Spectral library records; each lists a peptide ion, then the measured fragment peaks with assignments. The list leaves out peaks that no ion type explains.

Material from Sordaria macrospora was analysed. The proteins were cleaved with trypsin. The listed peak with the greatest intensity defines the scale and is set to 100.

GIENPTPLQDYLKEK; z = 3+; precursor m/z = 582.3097
[1133.618, 97] <y9>
[1116.595, 2] <y9-NH3>
[1036.559, 9] <y8>
[923.485, 19] <y7>
[906.456, 10] <y7-NH3>
[795.422, 12] <y6>
[779.396, 3] <y13-NH3++>
[730.377, 6] <internal PLQDYL>
[680.393, 9] <y5>
[666.355, 2] <y11++>
[657.856, 2] <y11-NH3++>
[617.290, 4] <internal PLQDY>
[517.334, 4] <y4>
[454.228, 8] <internal IENP>
[407.158, 2] <internal QDY>
[404.251, 5] <y3>
[396.186, 2] <b4-H2O>
[339.202, 7] <internal PLQ>
[313.150, 2] <internal NPT>
[300.155, 3] <b3>
[276.156, 7] <y2>
[258.145, 4] <y2-H2O>
[244.092, 13] <internal EN>
[226.082, 16] <internal EN-H2O>
[216.098, 4] <internal EN-CO>
[212.102, 9] <internal NP>
[211.144, 5] <internal PL>
[199.107, 16] <internal PT>
[183.149, 9] <internal PL-CO>
[181.097, 3] <internal PT-H2O>
[171.112, 51] <b2>
[153.102, 2] <b2-H2O>
[147.113, 6] <y1>
[143.118, 100] <a2>
[136.075, 3] <Imm-Y>
[130.086, 3] <y1-NH3>
[129.102, 13] <y1-H2O>
P(correct): 0.99

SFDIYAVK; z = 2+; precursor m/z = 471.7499
[855.462, 1] <y7>
[708.391, 28] <y6>
[593.364, 8] <y5>
[480.280, 12] <y4>
[463.218, 17] <b4>
[435.223, 2] <a4>
[392.182, 14] <internal DIY>
[376.187, 2] <internal FDI>
[350.135, 8] <b3>
[348.191, 5] <internal IYA>
[334.175, 1] <internal YAV>
[317.218, 8] <y3>
[277.154, 2] <internal IY>
[263.103, 3] <internal FD>
[246.181, 9] <y2>
[235.107, 16] <b2>
[229.118, 4] <internal DI>
[207.112, 100] <a2>
[201.123, 4] <internal DI-CO>
[147.112, 8] <y1>
[136.076, 5] <Imm-Y>
[130.086, 3] <y1-NH3>
[129.102, 4] <y1-H2O>
[120.081, 16] <Imm-F>
[86.097, 7] <Imm-L/I>
[84.081, 2] <Imm-K-NH3>
[72.081, 3] <Imm-V>
P(correct): 0.99

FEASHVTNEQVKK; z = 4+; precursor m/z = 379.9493
[1240.669, 1] <y11>
[945.541, 2] <y8>
[846.470, 4] <y7>
[745.425, 3] <y6>
[728.399, 1] <y6-NH3>
[631.377, 3] <y5>
[613.368, 3] <y5-H2O>
[585.322, 1] <y10++>
[572.253, 1] <b5>
[502.335, 4] <y4>
[485.309, 5] <y4-NH3>
[473.271, 1] <y8++>
[423.740, 2] <y7++>
[395.204, 2] <internal ASHV>
[374.276, 6] <y3>
[324.167, 2] <internal SHV>
[296.135, 4] <internal ASH>
[278.125, 2] <internal ASH-H2O>
[277.118, 5] <b2>
[275.208, 7] <y2>
[258.181, 1] <y2-NH3>
[257.197, 2] <y2-H2O>
[249.123, 15] <a2>
[237.134, 2] <internal HV>
[228.171, 3] <internal VK>
[225.098, 5] <internal SH>
[209.140, 1] <internal HV-CO>
[197.103, 1] <internal SH-CO>
[147.113, 8] <y1>
[130.086, 6] <y1-NH3>
[129.103, 23] <y1-H2O>
[120.081, 100] <Imm-F>
[110.069, 8] <Imm-H>
P(correct): 0.99

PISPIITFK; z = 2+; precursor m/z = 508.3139
[918.566, 11] <y8>
[805.481, 45] <y7>
[787.468, 3] <y7-H2O>
[718.451, 19] <y6>
[621.396, 5] <b6>
[490.299, 2] <b5-H2O>
[425.274, 4] <internal PIIT>
[411.260, 6] <internal ISPI>
[395.229, 20] <b4>
[324.229, 4] <internal PII>
[298.176, 23] <b3>
[294.181, 9] <y2>
[280.166, 3] <b3-H2O>
[211.144, 33] <b2>
[201.124, 4] <internal IS>
[185.092, 2] <internal SP>
[183.149, 100] <a2>
[147.113, 8] <y1>
[130.086, 3] <y1-NH3>
[129.102, 5] <y1-H2O>
[120.081, 5] <Imm-F>
[86.097, 12] <Imm-L/I>
[84.081, 2] <Imm-K-NH3>
P(correct): 0.99

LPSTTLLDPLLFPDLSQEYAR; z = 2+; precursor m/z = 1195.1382
[1663.826, 28] <y14>
[1548.822, 99] <y13>
[1225.572, 44] <y10>
[1078.510, 100] <y9>
[841.472, 74] <b8>
[753.359, 10] <y6>
[613.352, 32] <b6>
[595.340, 11] <b6-H2O>
[500.275, 20] <b5>
[298.178, 10] <b3>
[211.143, 13] <b2>
[183.149, 14] <a2>
[175.119, 7] <y1>
P(correct): 0.99